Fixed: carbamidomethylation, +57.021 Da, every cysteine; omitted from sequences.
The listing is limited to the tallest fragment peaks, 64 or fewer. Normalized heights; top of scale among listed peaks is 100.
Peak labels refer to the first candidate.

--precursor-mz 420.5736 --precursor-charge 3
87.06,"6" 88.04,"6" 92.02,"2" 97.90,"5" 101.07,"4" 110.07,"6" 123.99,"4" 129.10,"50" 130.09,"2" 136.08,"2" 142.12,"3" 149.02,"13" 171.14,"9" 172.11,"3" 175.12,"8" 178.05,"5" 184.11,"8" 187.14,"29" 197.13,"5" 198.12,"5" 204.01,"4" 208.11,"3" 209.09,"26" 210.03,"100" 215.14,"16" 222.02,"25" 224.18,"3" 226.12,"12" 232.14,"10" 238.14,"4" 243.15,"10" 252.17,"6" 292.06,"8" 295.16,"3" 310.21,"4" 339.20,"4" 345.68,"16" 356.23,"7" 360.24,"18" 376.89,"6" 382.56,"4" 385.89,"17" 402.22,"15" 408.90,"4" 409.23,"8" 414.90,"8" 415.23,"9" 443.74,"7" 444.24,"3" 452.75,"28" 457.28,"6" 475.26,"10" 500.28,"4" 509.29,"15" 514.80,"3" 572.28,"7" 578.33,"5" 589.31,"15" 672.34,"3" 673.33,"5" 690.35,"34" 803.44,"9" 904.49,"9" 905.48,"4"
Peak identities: [(175.12, "y1"), (232.14, "y2"), (360.24, "y3"), (475.26, "y4"), (238.14, "y4++"), (589.31, "y5"), (295.16, "y5++"), (690.35, "y6"), (345.68, "y6++"), (803.44, "y7"), (402.22, "y7++"), (904.49, "y8"), (452.75, "y8++"), (509.29, "y9++"), (382.56, "y10+++"), (243.15, "b2"), (356.23, "b3"), (457.28, "b4"), (172.11, "y3-NH3++"), (572.28, "y5-NH3"), (672.34, "y6-H2O"), (673.33, "y6-NH3"), (443.74, "y8-H2O++"), (444.24, "y8-NH3++"), (500.28, "y9-H2O++"), (226.12, "b2-NH3"), (339.20, "b3-NH3"), (87.06, "a1"), (414.90, "precursor-NH3+++"), (187.14, "int IT-CO"), (197.13, "int IT-H2O"), (215.14, "int IT"), (88.04, "D immonium"), (415.23, "precursor-NH3+++ isotope")]
Suggested sequence: NKITITNDKGR [99%]
Calculated mass: 1258.6993 Da
Precursor mass error: -0.3 ppm
Explained intensity: 50%
Backbone bonds with an ion: 10 of 10
Residues whose order the peaks leave open: none

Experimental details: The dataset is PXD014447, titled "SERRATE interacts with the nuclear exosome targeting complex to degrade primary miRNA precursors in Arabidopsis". The sample was prepared from Arabidopsis thaliana. Proteolysis: trypsin. Instrument used: Q Exactive.